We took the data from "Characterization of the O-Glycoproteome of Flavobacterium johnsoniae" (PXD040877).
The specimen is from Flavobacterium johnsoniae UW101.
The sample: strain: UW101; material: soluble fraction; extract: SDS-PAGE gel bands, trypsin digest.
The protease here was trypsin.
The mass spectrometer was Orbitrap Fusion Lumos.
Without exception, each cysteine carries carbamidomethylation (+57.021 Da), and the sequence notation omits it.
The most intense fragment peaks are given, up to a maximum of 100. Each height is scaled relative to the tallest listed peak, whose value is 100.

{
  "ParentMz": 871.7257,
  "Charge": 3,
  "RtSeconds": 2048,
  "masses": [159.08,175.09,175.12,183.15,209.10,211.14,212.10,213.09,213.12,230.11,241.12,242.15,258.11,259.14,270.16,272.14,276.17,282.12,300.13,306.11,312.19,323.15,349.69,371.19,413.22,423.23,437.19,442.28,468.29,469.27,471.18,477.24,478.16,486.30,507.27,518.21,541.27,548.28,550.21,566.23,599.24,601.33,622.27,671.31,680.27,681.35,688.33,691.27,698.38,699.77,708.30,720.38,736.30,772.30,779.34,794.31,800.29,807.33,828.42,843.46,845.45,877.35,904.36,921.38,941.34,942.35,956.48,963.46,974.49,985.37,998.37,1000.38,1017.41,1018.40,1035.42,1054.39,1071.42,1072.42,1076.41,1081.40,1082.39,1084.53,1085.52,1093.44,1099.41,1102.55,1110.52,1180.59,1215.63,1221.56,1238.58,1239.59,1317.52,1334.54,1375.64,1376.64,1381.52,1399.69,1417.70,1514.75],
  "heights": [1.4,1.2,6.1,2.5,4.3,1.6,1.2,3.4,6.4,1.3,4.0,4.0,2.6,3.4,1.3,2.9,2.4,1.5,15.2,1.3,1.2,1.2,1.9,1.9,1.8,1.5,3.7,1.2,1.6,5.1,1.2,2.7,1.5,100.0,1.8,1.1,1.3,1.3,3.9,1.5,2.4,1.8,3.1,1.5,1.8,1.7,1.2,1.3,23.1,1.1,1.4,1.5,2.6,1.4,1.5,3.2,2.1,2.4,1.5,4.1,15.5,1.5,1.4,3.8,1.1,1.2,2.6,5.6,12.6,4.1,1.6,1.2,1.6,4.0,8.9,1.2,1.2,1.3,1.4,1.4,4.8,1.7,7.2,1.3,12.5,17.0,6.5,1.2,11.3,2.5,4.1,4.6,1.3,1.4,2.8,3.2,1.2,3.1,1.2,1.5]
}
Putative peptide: TGM(ox)GDGQHANNPW(ox)LQEFPDPITR (strong, 90%)
Modifications: oxidation on M3 and oxidation on W13; Theoretical neutral mass: 2612.1714 Da; Backbone bonds with an ion: 16 of 22; Source protein: 4Fe-4S ferredoxin, iron-sulfur binding domain protein (Fjoh_1635, A5FJF2); Position in protein: 562-584; Taxon: Flavobacterium johnsoniae; Observed mass: 2612.155 Da; Order not fixed by the main ion series: T1-G2, G4-D5, G6-H8, A9-N10, P20-I21
Labelled peaks: b2+ (159.08), y1+ (175.12), int(PI-CO) (183.15), int(HA) (209.10), int(PI) (211.14), int(NP) (212.10), int(PD) (213.09), int(QE-CO) (230.11), int(LQ) (242.15), int(QE) (258.11), y2-NH3+ (259.14), int(PW(ox)-CO) (272.14), y2+ (276.17), int(PW(ox)) (300.13), b3+ (306.11), int(PIT) (312.19), int(GQH) (323.15), y6++ (349.69), int(LQE) (371.19), int(PW(ox)L) (413.22), y7++ (423.23), int(HANN) (437.19), y4-H2O+ (468.29), y4-NH3+ (469.27), b6-CH4SO+ (471.18), b5+ (478.16), y4+ (486.30), int(PW(ox)LQ) (541.27), b11++ (550.21), b7-CH4SO+ (599.24), y5+ (601.33), y6-NH3+ (681.35), y6+ (698.38), b13++ (699.77), a8+ (772.30), b8+ (800.29), b9-CH4SO+ (807.33), y7-NH3+ (828.42), y7+ (845.45), b10-CH4SO+ (921.38), y8-H2O+ (956.48), y8+ (974.49), b10+ (985.37), b11-CH4SO+ (1035.42), a11+ (1071.42), a11+ iso1 (1072.42), b11-H2O+ (1081.40), b11-NH3+ (1082.39), y9-H2O+ (1084.53), y9-NH3+ (1085.52), b11+ (1099.41), y9+ (1102.55), y10+ (1215.63), b13-CH4SO+ (1334.54), b13-NH3+ (1381.52), y11-H2O+ (1399.69), y11+ (1417.70), y12+ (1514.75)